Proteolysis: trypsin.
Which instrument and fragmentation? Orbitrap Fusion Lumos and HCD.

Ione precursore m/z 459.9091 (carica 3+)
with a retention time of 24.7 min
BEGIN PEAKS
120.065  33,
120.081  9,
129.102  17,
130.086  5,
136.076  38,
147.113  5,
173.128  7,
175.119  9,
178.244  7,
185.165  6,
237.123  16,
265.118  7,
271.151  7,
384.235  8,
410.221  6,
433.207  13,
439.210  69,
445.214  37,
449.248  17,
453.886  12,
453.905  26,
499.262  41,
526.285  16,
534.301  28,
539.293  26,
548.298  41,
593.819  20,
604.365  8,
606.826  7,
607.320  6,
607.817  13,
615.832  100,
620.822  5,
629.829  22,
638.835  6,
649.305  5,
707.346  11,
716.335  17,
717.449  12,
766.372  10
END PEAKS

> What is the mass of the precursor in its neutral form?
1376.705 Da. Working: subtract the proton mass 1.00728 from the m/z, then multiply by 3.

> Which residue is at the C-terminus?
That is threonine (T).

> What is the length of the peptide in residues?
It has 11 residues.

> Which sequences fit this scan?
RNLDIERPTYT
Confidence in the match: almost certain, 99%

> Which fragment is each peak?
y1: 120.065
immonium Y: 136.076
y2-H2O: 265.118
b2: 271.151
b3: 384.235
b7++: 449.248
parent-H2O+++: 453.905
b4: 499.262
b9-H2O++: 539.293
b9++: 548.298
b10-H2O++: 620.822
b10++: 629.829
y6: 766.372

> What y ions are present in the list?
y1 and y6.

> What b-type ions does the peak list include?
b2, b3, b4, b7, b9 and b10.